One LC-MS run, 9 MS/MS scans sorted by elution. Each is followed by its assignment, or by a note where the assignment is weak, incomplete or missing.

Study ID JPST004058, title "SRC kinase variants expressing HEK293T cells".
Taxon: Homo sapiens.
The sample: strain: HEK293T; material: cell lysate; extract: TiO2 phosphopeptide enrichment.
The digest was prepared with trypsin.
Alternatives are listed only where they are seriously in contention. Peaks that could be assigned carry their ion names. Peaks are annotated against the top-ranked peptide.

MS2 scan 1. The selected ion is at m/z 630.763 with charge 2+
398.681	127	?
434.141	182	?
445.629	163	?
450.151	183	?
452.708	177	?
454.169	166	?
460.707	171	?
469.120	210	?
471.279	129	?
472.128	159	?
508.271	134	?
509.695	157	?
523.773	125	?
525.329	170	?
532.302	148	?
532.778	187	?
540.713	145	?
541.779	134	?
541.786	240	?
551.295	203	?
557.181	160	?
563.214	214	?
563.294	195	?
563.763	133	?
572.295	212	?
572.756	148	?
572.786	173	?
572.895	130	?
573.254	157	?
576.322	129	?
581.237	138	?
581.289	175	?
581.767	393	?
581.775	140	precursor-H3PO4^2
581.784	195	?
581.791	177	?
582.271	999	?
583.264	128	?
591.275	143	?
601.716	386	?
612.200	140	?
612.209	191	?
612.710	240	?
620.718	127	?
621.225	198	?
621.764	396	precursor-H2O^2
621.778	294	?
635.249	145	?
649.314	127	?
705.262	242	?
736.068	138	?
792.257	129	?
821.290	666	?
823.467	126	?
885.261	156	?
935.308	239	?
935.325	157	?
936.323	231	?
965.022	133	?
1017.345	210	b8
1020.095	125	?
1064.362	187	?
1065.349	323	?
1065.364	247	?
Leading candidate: RGS[Phospho]RSS[Phospho]PEPK
Posterior probability: 30%
Other contenders: RGS[Phospho]RS[Phospho]SPEPK [15%]; RGSRS[Phospho]S[Phospho]PEPK [15%]
These differ only in where the modification sits.

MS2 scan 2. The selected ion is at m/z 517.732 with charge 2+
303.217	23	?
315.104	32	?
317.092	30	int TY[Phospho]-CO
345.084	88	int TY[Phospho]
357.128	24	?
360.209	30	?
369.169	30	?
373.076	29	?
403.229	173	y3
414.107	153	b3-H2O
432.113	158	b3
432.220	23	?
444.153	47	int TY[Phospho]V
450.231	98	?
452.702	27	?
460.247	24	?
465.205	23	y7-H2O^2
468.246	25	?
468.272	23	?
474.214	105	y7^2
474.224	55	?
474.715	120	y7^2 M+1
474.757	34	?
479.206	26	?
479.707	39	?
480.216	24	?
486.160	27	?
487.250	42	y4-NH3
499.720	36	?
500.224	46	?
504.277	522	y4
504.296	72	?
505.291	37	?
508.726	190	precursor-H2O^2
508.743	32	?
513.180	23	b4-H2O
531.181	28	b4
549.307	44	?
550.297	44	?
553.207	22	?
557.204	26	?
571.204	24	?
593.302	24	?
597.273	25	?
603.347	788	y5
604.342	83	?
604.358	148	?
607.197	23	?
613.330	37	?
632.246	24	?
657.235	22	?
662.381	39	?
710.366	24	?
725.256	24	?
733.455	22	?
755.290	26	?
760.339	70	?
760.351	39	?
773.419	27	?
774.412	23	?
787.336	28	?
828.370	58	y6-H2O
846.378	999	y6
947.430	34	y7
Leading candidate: STY[Phospho]VTEVR
Posterior probability: 99%

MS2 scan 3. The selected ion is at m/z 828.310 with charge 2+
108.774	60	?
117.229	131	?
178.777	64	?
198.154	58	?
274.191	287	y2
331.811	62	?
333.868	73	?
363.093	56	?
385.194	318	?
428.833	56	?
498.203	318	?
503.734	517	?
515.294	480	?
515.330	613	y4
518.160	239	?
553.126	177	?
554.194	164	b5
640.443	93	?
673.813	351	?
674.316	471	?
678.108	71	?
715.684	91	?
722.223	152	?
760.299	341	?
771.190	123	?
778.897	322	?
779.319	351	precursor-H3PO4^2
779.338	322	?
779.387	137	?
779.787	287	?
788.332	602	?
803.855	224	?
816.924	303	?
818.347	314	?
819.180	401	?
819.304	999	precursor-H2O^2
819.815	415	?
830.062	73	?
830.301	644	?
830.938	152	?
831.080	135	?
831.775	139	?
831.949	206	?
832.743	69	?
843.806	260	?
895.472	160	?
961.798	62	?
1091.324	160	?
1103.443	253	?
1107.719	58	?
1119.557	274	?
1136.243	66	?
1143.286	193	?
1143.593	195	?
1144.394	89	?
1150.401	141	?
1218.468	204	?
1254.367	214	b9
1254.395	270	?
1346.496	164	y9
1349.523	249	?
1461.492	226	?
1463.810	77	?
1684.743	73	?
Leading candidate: HGDEDTY[Phospho]Y[Phospho]LQVR
Posterior probability: 85%

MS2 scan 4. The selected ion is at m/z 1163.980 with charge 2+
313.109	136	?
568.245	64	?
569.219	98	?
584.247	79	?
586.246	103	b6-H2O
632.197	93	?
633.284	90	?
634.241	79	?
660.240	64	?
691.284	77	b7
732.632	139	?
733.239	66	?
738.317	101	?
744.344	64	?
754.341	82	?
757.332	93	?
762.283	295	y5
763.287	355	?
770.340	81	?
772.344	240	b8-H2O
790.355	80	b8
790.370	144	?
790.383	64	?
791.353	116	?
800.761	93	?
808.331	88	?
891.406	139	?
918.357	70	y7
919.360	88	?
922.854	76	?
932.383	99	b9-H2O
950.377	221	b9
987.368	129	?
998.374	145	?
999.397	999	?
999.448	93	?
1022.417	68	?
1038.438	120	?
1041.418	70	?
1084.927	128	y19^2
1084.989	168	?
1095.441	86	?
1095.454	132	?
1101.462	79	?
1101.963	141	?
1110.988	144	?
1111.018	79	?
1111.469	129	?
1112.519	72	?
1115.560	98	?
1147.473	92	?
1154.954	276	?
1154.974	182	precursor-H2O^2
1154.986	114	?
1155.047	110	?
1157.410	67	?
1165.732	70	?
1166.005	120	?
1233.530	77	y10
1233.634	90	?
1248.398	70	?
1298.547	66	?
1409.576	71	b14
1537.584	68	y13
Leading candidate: ASQSETSVC[Carbamidomethyl]SGSLDGVEY[Phospho]SQR
Posterior probability: 80%
Other contenders: ASQSETSVC[Carbamidomethyl]SGSLDGVEYS[Phospho]QR [10%]
These differ only in where the modification sits.

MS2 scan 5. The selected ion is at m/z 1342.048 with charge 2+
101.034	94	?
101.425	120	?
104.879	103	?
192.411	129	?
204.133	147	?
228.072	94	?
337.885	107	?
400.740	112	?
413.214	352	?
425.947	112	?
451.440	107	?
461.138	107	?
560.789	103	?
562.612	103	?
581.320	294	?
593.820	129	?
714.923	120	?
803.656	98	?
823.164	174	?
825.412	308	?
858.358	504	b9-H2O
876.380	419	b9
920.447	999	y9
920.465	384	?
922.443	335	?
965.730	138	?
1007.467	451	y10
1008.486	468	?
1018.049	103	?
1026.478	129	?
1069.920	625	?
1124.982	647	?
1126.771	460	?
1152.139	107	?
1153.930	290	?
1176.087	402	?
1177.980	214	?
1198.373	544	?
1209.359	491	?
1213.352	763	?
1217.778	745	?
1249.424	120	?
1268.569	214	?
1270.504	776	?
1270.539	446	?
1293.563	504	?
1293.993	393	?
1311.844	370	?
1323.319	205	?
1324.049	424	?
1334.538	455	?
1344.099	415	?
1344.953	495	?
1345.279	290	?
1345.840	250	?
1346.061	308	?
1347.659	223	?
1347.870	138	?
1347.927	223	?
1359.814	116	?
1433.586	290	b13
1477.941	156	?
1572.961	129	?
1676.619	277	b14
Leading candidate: NASSVSQDSWEQNY[Phospho]SPGEGFQSAK
Posterior probability: 55%

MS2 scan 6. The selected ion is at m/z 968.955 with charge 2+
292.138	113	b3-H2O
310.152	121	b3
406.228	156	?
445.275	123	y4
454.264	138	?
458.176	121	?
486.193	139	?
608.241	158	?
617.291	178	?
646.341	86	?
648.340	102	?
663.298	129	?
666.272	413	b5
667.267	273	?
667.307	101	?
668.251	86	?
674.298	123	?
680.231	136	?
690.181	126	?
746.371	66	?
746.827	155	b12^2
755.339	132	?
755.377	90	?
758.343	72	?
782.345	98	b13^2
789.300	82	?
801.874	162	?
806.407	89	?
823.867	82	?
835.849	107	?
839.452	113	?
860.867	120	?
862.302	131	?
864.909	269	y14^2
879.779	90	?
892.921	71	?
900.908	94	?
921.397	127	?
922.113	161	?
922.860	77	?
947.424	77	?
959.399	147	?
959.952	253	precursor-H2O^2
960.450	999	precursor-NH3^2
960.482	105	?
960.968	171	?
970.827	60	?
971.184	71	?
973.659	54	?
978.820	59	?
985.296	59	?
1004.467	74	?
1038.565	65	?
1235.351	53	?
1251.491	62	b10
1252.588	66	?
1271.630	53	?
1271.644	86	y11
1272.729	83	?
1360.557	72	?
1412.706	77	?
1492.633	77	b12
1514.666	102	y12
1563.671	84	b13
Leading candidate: HATIY[Phospho]PTEEELQAVQK
Posterior probability: 90%

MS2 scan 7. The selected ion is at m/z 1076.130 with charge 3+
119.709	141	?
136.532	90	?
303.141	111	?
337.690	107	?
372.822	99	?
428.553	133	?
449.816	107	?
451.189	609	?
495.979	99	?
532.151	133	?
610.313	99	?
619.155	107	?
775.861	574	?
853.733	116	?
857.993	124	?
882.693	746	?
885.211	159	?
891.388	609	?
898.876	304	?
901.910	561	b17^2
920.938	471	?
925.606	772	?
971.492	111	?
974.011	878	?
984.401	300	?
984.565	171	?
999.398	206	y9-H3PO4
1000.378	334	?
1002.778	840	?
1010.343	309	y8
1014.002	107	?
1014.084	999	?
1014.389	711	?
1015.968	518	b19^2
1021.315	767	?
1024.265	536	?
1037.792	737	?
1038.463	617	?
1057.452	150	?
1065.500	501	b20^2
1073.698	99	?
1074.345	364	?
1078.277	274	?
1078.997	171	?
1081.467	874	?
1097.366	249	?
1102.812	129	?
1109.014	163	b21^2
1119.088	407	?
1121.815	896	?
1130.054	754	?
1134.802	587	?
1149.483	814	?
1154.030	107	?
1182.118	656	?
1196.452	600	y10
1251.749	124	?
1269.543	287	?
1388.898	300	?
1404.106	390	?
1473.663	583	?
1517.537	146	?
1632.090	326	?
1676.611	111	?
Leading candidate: ERTDVIQGDDVADATSEVEVSSTS[Phospho]ETT[Phospho]PK
Posterior probability: 25%
Other contenders: ERTDVIQGDDVADATSEVEVSSTSET[Phospho]T[Phospho]PK [10%]; ERTDVIQGDDVADATSEVEVSSTS[Phospho]ET[Phospho]TPK [5%]
These differ only in where the modification sits.

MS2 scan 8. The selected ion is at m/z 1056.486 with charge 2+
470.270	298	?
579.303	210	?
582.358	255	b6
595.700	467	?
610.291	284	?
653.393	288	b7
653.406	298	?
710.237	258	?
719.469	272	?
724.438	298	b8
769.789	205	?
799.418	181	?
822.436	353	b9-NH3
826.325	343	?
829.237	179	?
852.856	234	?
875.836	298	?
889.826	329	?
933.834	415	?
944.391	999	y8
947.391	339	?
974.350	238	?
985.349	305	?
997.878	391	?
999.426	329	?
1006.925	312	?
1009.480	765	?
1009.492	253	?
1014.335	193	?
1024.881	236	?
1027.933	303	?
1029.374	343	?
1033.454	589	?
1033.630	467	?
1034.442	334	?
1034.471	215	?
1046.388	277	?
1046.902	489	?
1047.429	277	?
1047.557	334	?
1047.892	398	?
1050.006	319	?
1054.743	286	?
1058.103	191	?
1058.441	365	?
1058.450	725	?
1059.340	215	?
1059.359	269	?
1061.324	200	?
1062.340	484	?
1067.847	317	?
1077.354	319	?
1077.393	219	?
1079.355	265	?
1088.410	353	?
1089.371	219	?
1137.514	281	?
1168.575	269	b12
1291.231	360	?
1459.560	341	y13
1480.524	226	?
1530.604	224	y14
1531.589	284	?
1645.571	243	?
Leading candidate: VAVQAIAADEEAPDY[Phospho]GSGIR
Posterior probability: 55%

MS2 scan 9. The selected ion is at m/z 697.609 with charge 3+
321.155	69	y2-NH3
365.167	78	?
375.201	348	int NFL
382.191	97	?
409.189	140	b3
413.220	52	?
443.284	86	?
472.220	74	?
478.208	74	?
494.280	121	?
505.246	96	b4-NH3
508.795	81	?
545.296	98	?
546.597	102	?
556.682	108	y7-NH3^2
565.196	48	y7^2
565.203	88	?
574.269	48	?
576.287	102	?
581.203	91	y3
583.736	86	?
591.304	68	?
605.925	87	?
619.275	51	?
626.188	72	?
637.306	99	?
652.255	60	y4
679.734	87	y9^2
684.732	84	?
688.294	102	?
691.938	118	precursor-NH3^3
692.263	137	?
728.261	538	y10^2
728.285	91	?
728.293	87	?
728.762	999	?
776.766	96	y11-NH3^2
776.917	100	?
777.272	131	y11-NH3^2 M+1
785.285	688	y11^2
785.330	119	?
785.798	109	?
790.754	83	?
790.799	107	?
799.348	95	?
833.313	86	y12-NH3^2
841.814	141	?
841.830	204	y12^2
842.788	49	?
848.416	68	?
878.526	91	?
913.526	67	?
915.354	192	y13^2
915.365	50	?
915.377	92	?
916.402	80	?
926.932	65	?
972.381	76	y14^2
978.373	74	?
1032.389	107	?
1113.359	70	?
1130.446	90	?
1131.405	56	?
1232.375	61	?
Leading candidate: FNFLNPNDPY[Phospho]HAY[Phospho]YR
Posterior probability: 75%
Other contenders: FNFLNPNDPY[Phospho]HAYY[Phospho]R [25%]
These differ only in where the modification sits.